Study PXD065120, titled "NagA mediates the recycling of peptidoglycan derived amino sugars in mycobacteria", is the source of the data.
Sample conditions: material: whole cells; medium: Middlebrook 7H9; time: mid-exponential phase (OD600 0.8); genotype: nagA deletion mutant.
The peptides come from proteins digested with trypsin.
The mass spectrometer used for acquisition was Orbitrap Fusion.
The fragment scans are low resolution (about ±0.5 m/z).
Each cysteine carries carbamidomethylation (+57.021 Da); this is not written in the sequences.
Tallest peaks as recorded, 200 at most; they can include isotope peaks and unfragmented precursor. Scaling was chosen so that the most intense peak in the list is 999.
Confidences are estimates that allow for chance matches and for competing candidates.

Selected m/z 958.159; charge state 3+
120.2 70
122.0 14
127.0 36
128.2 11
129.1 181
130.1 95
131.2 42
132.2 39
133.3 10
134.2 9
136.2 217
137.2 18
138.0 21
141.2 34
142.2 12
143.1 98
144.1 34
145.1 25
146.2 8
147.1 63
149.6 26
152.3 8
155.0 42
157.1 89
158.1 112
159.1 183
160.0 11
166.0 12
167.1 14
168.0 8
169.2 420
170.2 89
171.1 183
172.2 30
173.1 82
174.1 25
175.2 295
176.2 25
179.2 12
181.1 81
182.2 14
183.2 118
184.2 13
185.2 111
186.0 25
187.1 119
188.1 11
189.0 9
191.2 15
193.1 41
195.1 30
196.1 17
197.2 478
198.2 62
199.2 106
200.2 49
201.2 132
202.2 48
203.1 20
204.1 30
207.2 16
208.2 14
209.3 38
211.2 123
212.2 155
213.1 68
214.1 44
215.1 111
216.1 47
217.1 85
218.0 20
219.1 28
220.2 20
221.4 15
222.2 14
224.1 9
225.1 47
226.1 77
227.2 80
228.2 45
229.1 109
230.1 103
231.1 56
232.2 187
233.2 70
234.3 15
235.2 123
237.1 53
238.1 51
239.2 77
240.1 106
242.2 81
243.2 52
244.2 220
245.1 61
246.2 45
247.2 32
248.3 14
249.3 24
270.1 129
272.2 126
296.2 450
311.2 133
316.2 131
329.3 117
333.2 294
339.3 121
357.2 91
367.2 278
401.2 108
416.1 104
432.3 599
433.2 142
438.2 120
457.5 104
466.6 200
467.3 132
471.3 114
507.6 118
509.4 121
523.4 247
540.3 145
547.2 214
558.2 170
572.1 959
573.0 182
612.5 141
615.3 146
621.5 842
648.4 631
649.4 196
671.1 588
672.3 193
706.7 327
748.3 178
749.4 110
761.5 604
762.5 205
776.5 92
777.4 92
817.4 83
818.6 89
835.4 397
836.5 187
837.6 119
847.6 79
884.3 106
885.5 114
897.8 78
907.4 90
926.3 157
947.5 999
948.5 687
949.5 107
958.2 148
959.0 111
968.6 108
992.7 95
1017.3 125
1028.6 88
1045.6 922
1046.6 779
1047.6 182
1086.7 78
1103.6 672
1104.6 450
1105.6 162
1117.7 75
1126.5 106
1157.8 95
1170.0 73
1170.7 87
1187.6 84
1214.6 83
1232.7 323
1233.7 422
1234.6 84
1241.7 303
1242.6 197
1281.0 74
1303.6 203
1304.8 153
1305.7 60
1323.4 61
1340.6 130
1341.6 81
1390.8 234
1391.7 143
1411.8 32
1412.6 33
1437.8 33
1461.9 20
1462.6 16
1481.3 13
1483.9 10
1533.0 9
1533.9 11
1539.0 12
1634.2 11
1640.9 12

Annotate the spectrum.
| m/z | ion |
|---|---|
| 175.2 | y1 |
| 232.2 | y2 |
| 333.2 | y3 |
| 432.3 | y4 |
| 547.2 | y5 |
| 648.4 | y6 |
| 761.5 | y7 |
| 947.5 | y8 |
| 1046.6 | y9 |
| 1103.6 | y10 |
| 1232.7 | y11 |
| 1303.6 | y12 |
| 1390.8 | y13 |
| 471.3 | b4 |
| 748.3 | b6 |
| 835.4 | b7 |
| 1045.6 | b9 |
| 523.4 | b9²⁺ |
| 572.1 | b10²⁺ |
| 1241.7 | b11 |
| 621.5 | b11²⁺ |
| 671.1 | b12²⁺ |
| 1411.8 | b13 |
| 706.7 | b13²⁺ |
| 1640.9 | b16 |
| 885.5 | b17²⁺ |
| 158.1 | y1-NH3 |
| 215.1 | y2-NH3 |
| 1214.6 | y11-H2O |
| 817.4 | b7-H2O |
| 235.2 | a2 |
| 316.2 | b3-H2O or y3-NH3 |
| 1028.6 | b9-NH3 or y9-H2O |
| 159.1 | immonium W |
| 433.2 | y4 iso1 |
| 649.4 | y6 iso1 |
| 749.4 | b6 iso1 |
| 762.5 | y7 iso1 |
| 836.5 | b7 iso1 |
| 948.5 | y8 iso1 |
| 1047.6 | y9 iso1 |
| 1104.6 | y10 iso1 |
| 1242.6 | b11 iso1 |
| 1304.8 | y12 iso1 |
| 1391.7 | y13 iso1 |

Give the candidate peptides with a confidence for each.
YVAHNYSPLPVVAASAEGVWITDVTGR, very high, 99%

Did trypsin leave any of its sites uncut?
No.

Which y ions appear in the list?
y1, y2, y3, y4, y5, y6, y7, y8, y9, y10, y11, y12 and y13.